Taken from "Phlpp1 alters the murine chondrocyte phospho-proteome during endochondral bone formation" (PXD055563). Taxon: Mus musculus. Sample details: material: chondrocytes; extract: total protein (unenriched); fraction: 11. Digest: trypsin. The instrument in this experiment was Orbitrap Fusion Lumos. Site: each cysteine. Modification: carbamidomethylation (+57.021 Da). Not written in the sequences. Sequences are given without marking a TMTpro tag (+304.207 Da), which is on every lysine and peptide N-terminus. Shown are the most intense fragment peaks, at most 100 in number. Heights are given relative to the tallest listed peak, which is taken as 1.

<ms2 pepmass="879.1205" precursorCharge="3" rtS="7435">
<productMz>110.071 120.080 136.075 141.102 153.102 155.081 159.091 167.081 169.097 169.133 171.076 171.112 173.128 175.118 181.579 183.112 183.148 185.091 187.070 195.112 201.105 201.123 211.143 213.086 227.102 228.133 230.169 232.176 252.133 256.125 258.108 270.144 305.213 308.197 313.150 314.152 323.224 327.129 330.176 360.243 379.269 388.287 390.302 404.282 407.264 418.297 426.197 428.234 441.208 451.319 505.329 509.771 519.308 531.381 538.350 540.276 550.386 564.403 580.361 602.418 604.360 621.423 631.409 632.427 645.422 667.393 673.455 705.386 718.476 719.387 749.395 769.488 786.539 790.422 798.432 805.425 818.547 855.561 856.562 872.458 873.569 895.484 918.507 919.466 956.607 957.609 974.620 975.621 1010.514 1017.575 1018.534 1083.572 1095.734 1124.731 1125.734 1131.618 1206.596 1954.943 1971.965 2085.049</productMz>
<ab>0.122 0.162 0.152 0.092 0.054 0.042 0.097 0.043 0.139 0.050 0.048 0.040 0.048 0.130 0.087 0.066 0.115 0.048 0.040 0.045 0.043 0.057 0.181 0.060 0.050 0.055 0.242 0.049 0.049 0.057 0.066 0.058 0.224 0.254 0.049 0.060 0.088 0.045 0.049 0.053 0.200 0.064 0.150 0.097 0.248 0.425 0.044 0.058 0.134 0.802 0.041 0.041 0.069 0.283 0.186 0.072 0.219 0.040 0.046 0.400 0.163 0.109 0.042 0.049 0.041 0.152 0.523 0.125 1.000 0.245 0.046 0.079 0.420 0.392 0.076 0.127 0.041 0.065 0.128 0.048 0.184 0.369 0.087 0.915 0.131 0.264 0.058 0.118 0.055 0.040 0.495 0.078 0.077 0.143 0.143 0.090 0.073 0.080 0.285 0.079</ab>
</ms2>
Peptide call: IGEDAEVLMSLYDPMESK [99%]
Theoretical neutral mass: 2634.3418 Da; Error: -0.8 ppm; Matched intensity: 33%; Bonds covered: 13 of 17; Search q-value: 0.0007; From protein: Dedicator of cytokinesis protein 1 (Dock1, Q8BUR4); Protein positions: 236-253; Neutral mass: 2634.340 Da; Order taken from the database: G2-E3, M9-Y12
Interpreted peaks: 136.075 immonium Y; 305.213 cleaved tag; 390.302 a_1; 418.297 b_1; 451.319 y_1; 538.350 y_2; 604.360 b_3; 667.393 y_3; 719.387 b_4; 790.422 b_5; 798.432 y_4; 895.484 y_5; 919.466 b_6; 1010.514 y_6; 1018.534 b_7; 1131.618 b_8
Probably co-isolated: LIAALSTPSQQVQESVASCLPPLVPAVK/4 at m/z 878.76, with 531.381 b_2; 550.386 y_2; 602.418 b_3; 621.423 y_3; 673.455 b_4; 718.476 y_4; 786.539 b_5; 873.569 b_6; 974.620 b_7; 1124.731 y_8